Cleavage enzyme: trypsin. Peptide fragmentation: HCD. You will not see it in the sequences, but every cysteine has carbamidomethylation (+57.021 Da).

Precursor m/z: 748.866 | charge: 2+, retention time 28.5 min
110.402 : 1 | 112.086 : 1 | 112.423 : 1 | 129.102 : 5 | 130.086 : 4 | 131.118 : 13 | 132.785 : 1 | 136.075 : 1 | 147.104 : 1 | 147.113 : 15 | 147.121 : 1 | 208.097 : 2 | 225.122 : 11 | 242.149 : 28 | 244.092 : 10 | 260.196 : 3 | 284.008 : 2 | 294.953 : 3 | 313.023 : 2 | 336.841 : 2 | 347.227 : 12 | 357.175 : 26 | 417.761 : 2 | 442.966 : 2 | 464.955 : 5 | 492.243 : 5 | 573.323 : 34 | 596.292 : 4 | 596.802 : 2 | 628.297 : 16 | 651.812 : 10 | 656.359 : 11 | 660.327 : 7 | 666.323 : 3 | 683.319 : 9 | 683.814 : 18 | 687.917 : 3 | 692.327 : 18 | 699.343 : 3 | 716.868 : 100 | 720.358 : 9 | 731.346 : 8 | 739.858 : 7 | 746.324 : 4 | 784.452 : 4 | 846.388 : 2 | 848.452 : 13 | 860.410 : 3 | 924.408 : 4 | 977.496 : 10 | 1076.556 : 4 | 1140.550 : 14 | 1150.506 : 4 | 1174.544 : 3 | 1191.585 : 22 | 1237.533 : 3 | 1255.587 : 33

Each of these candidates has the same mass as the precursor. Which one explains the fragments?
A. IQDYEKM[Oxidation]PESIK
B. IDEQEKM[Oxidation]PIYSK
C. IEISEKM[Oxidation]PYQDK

A. Matches among the b and y ions: 16 for A, 2 for B and 2 for C.

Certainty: 99%
Ions assigned: 129.102 (y1-H2O), 130.086 (y1-NH3), 136.075 (immonium Y), 147.113 (y1), 225.122 (b2-NH3), 242.149 (b2), 244.092 (QD internal), 260.196 (y2), 347.227 (y3), 357.175 (b3), 573.323 (y5), 628.297 (y10 2+), 656.359 (y6-CH4SO), 660.327 (y11-CH4SO 2+), 683.319 (y11-H2O 2+), 683.814 (y11-NH3 2+), 692.327 (y11 2+), 716.868 (parent-CH4SO 2+), 720.358 (y6), 739.858 (parent-H2O 2+), 784.452 (y7-CH4SO), 848.452 (y7), 860.410 (b7-CH4SO), 924.408 (b7), 977.496 (y8), 1076.556 (y9-CH4SO), 1140.550 (y9), 1150.506 (b9), 1191.585 (y10-CH4SO), 1237.533 (b10), 1255.587 (y10)